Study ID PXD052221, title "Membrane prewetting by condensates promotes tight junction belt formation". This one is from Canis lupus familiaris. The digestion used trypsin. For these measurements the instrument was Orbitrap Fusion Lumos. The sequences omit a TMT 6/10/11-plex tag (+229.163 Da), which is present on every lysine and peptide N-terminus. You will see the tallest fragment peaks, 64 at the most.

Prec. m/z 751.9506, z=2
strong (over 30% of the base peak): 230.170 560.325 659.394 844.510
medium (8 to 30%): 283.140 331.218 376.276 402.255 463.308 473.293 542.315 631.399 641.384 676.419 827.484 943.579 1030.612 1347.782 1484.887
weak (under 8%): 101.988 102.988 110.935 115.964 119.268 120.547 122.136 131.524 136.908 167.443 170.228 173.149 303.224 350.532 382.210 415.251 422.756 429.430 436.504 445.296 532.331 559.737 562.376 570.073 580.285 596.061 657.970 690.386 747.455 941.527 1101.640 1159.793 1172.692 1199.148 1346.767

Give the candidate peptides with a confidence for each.
#1 TAASVPANVSK (prob. 99%)

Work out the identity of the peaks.
230.170 -> cleaved tag, 283.140 -> int(PAN), 303.224 -> a1, 331.218 -> b1, 376.276 -> y1, 382.210 -> int(VPAN), 402.255 -> b2, 422.756 -> y6^2, 445.296 -> a3, 463.308 -> y2, 473.293 -> b3, 532.331 -> a4, 542.315 -> b4-H2O, 560.325 -> b4, 562.376 -> y3, 631.399 -> a5, 641.384 -> b5-H2O, 659.394 -> b5, 676.419 -> y4, 747.455 -> y5, 827.484 -> b7, 844.510 -> y6, 941.527 -> b8, 943.579 -> y7, 1030.612 -> y8, 1101.640 -> y9, 1172.692 -> y10